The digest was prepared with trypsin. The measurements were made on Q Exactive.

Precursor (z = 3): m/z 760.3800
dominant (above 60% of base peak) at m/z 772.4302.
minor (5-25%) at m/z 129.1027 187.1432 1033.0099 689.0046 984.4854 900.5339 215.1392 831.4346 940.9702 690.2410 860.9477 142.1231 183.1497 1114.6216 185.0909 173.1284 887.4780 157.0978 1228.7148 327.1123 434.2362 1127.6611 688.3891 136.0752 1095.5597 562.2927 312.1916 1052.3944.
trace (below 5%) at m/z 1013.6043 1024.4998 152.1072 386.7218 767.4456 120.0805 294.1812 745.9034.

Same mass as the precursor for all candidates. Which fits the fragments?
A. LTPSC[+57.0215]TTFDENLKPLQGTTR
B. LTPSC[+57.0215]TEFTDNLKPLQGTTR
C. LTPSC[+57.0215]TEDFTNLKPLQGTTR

It's C: LTPSC[+57.0215]TEDFTNLKPLQGTTR.

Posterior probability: 0.99
Fragment annotation: 120.0805 [imm(F)] | 157.0978 [PS-CO internal] | 185.0909 [PS internal] | 187.1432 [a(2)] | 215.1392 [b(2)] | 294.1812 [b(3)-H2O] | 312.1916 [b(3)] | 386.7218 [y(7)²⁺] | 434.2362 [y(4)] | 562.2927 [y(5)] | 688.3891 [y(12)²⁺] | 689.0046 [y(18)³⁺] | 690.2410 [PSC[+57.0215]TED internal] | 745.9034 [y(13)²⁺] | 772.4302 [y(7)] | 860.9477 [y(15)²⁺] | 900.5339 [y(8)] | 940.9702 [y(16)²⁺] | 984.4854 [y(17)²⁺] | 1013.6043 [y(9)] | 1024.4998 [y(18)-NH3²⁺] | 1033.0099 [y(18)²⁺] | 1127.6611 [y(10)] | 1228.7148 [y(11)]